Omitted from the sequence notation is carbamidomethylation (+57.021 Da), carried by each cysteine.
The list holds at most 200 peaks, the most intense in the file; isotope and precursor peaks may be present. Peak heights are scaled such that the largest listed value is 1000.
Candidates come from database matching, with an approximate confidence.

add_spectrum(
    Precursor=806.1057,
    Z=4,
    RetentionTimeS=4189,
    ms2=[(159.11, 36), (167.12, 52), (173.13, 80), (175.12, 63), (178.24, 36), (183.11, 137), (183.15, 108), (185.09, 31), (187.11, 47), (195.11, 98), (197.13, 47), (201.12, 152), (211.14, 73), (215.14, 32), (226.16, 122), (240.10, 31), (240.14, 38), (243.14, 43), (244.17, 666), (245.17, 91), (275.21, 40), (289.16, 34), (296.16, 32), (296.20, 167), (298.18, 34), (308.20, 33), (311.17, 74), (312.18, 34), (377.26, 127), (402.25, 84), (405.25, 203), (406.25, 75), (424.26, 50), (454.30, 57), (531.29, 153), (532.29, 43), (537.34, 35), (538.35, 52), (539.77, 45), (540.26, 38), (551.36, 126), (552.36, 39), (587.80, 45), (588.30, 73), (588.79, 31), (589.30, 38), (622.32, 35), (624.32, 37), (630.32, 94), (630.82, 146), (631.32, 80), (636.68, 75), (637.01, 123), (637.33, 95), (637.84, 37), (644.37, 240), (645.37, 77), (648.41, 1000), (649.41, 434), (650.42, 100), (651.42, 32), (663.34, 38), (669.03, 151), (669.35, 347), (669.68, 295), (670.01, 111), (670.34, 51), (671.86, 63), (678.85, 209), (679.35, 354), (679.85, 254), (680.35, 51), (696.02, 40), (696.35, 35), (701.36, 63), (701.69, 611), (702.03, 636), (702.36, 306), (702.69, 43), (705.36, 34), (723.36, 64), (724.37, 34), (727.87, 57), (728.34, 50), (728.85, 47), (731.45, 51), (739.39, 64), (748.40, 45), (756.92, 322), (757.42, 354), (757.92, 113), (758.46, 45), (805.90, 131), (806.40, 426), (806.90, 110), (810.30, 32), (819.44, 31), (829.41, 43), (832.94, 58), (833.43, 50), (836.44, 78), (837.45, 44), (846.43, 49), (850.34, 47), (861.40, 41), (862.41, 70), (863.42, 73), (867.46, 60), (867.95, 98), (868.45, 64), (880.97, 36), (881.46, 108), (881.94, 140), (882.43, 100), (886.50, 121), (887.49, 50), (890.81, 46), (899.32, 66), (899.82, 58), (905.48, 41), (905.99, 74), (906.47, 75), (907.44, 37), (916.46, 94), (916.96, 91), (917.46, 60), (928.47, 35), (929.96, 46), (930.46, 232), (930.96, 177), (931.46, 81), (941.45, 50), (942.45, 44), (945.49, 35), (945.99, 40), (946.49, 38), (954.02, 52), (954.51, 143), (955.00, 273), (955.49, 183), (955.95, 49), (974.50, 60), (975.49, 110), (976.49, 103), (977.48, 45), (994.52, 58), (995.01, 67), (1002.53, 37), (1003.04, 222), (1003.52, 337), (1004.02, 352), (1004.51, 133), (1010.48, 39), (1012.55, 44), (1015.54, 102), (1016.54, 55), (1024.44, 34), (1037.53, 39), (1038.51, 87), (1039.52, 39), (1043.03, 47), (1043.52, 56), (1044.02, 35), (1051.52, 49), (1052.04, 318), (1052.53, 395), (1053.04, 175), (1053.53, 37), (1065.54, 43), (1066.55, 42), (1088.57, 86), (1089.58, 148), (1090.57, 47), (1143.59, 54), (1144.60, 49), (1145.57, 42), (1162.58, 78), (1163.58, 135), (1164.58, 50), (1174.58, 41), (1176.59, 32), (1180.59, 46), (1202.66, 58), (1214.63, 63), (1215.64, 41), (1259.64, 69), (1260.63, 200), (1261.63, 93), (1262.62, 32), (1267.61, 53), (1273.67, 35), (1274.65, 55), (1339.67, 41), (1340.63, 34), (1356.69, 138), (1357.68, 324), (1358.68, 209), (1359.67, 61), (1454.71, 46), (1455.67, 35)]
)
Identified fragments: 175.12 -> y1 +R, 289.16 -> y2 +N, 402.25 -> y3 +I, 531.29 -> y4 +E, 644.37 -> y5 +L, 886.50 -> y7 +EI, 1015.54 -> y8 +E, 1143.59 -> y9 +Q, 1214.63 -> y10 +A, 187.11 -> b2 +SV, 899.32 -> b15++, 810.30 -> b14-H2O++, 850.34 -> b15-H3PO4++, 890.81 -> b15-NH3++, 159.11 -> a2, 532.29 -> y4 isotope, 645.37 -> y5 isotope, 899.82 -> b15++ isotope, 1016.54 -> y8 isotope, 1144.60 -> y9 isotope
Possible peptides: {"SVVNS[Phospho]PHHS[Phospho]TQSDTCPLAQEEILEINR": 0.20, "SVVNS[Phospho]PHHSTQS[Phospho]DTCPLAQEEILEINR": 0.20, "SVVNS[Phospho]PHHST[Phospho]QSDTCPLAQEEILEINR": 0.10, "SVVNS[Phospho]PHHSTQSDT[Phospho]CPLAQEEILEINR": 0.05}
These differ only in where the modification sits.

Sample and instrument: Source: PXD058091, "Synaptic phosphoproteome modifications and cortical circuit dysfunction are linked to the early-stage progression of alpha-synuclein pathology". The biological source of the sample is Mus musculus. Conditions of this sample: strain: C57; material: sensorimotor cortex homogenate; treatment: alpha-synuclein preformed fibrils; time: 3 months post-injection; extract: phosphopeptide enrichment (PolyMAC). Protease: trypsin. The instrument in this experiment was Orbitrap Fusion Lumos; ions were fragmented by HCD.